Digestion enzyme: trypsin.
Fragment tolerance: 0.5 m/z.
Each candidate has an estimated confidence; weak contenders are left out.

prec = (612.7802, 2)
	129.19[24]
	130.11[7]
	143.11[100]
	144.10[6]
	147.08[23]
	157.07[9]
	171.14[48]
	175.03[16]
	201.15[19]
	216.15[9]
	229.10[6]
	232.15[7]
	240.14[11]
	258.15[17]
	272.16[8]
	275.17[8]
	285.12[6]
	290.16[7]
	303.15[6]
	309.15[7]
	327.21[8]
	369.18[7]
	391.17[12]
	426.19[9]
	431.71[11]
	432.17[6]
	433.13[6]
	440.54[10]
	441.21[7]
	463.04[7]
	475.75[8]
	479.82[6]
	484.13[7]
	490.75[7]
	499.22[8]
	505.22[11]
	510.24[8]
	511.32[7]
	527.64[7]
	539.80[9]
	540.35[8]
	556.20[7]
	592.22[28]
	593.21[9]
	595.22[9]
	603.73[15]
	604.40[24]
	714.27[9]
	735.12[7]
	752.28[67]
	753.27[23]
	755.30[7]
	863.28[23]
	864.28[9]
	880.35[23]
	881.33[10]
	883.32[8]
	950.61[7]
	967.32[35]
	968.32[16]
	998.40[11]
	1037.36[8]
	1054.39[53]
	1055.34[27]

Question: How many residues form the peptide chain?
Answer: The peptide has 11 residues.

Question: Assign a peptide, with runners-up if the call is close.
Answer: GLSSQC[Carbamidomethyl]SNTE[Methyl]K, 90%

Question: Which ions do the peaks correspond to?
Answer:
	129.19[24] none
	130.11[7] none
	143.11[100] a2
	144.10[6] none
	147.08[23] y1
	157.07[9] none
	171.14[48] b2
	175.03[16] none
	201.15[19] none
	216.15[9] none
	229.10[6] none
	232.15[7] none
	240.14[11] b3-H2O
	258.15[17] b3
	272.16[8] y2-H2O
	275.17[8] none
	285.12[6] none
	290.16[7] y2
	303.15[6] none
	309.15[7] none
	327.21[8] b4-H2O
	369.18[7] none
	391.17[12] y3
	426.19[9] none
	431.71[11] none
	432.17[6] none
	433.13[6] none
	440.54[10] none
	441.21[7] none
	463.04[7] none
	475.75[8] none
	479.82[6] none
	484.13[7] y8++
	490.75[7] none
	499.22[8] none
	505.22[11] y4
	510.24[8] none
	511.32[7] none
	527.64[7] y9++
	539.80[9] none
	540.35[8] none
	556.20[7] none
	592.22[28] y5
	593.21[9] y5 isotope
	595.22[9] none
	603.73[15] p-H2O++
	604.40[24] none
	714.27[9] none
	735.12[7] none
	752.28[67] y6
	753.27[23] y6 isotope
	755.30[7] none
	863.28[23] y7-NH3
	864.28[9] y7-NH3 isotope
	880.35[23] y7
	881.33[10] y7 isotope
	883.32[8] none
	950.61[7] none
	967.32[35] y8
	968.32[16] y8 isotope
	998.40[11] none
	1037.36[8] y9-NH3
	1054.39[53] y9
	1055.34[27] y9 isotope

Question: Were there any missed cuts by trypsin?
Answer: There are none.

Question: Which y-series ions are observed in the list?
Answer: y1, y2, y3, y4, y5, y6, y7, y8 and y9.